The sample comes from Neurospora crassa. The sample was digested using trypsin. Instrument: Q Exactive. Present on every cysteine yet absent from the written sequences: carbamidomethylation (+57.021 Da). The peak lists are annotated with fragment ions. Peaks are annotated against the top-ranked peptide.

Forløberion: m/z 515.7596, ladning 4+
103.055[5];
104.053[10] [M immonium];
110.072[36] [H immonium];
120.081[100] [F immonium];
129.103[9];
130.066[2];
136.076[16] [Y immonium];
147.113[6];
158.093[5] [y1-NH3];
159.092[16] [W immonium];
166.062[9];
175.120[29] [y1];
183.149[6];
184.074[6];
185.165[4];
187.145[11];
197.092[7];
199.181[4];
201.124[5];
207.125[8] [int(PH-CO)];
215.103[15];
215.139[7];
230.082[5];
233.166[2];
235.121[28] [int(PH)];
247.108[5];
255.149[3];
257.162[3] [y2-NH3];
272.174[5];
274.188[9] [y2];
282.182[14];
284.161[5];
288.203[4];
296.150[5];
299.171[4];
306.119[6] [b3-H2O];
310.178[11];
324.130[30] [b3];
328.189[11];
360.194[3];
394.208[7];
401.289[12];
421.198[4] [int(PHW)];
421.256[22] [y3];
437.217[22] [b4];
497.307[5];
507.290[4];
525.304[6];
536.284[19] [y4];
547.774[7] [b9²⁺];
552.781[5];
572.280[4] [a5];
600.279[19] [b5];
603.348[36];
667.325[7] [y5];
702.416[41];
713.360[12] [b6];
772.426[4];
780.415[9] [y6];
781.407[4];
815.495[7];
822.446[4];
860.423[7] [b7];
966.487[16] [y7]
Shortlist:
* DAHIYIFPHWIMDFVR, 99%
Molecular formula: C100H138N24O22S; Monoisotopic mass: 2059.0138 Da; Intensity explained: 59%; Bonds covered: 12 of 15; Source protein: Mannose-1-phosphate guanyltransferase (NCU03548, Q1K4M0); Taxon: Neurospora crassa; Neutral mass: 2059.009 Da